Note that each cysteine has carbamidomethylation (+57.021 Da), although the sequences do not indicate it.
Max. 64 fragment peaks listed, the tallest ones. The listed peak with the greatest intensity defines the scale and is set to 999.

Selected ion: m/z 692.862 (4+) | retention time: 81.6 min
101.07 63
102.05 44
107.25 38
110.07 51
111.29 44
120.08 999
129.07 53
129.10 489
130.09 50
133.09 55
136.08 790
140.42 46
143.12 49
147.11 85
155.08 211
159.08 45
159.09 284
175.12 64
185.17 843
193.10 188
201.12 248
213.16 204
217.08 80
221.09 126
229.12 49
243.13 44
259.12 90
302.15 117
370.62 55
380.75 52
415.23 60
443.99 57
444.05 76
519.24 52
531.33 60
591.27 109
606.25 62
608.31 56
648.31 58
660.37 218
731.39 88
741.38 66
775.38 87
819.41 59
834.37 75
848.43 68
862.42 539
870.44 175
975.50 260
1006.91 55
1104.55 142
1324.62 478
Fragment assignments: y1+ +K at 147.11, y4+ +IRD at 531.33, y5+ +E at 660.37, y6+ +D at 775.38, y7+ +S at 862.42, y8+ +L at 975.50, y9+ +E at 1104.55, y11+ +GY at 1324.62, b2+ +IV at 213.16, b7+ at 731.39, y1-H2O+ at 129.10, y1-NH3+ at 130.09, a2+ at 185.17, internal PG at 155.08, internal GY-CO at 193.10, internal VT at 201.12, internal TD at 217.08, internal GY at 221.09, internal EL at 243.13, internal PGFI at 415.23, E immonium at 102.05, F immonium at 120.08, Y immonium at 136.08, W immonium at 159.09
Interpretation: IVTDSSKLWPGFIGYELSDEIRDK
Certainty: very likely
Mods: none
Backbone bonds with an ion: 10 of 23
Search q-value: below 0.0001
Order taken from the database: I1-V2, T3-K7, L8-I13, G14-Y15, I21-D23

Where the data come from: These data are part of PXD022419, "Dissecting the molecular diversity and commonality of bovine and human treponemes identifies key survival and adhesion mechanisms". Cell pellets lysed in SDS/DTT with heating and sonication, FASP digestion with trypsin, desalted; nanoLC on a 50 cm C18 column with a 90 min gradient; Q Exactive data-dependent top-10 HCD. Digested with trypsin. The data come from Q Exactive.